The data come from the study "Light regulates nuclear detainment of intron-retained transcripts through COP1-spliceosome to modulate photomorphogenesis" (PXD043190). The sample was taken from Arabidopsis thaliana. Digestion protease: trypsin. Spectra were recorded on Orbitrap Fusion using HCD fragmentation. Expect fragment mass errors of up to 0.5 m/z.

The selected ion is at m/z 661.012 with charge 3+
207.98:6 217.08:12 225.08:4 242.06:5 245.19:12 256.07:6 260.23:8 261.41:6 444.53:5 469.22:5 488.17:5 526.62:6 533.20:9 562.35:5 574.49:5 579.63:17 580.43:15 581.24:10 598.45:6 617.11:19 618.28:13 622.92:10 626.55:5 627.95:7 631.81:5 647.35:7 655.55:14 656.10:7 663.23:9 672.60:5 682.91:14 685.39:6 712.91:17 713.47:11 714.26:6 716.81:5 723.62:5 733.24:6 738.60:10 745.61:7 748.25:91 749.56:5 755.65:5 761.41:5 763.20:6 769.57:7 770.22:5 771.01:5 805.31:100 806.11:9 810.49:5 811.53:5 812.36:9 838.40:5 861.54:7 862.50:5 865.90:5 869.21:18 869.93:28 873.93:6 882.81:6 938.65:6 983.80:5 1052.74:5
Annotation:
* 260.23 = y2
* 672.60 = y6
* 748.25 = y13++
* 869.21 = y15++
* 622.92 = y16+++
* 245.19 = b2
* 533.20 = b9++
* 712.91 = b12++
* 861.54 = b15++
* 469.22 = b4-H2O
* 217.08 = a2
* 805.31 = y14++ or b14++
Suggested sequence: DEKNPRPLDEDDIALLK
How sure: 99%
Molecular formula: C85H141N23O31 | Calculated monoisotopic mass: 1980.0164 Da | Share of listed intensity explained: 42% | Bonds covered: 7 of 16 | Source protein: 26S proteasome regulatory subunit 7 homolog A (RPT1A, Q9SSB5) | Residues: 11-27 | Precursor neutral mass: 1980.014 Da | Residues whose order the peaks leave open: K3-N4, P5-D9, E10-D11, I13-L15, L16-K17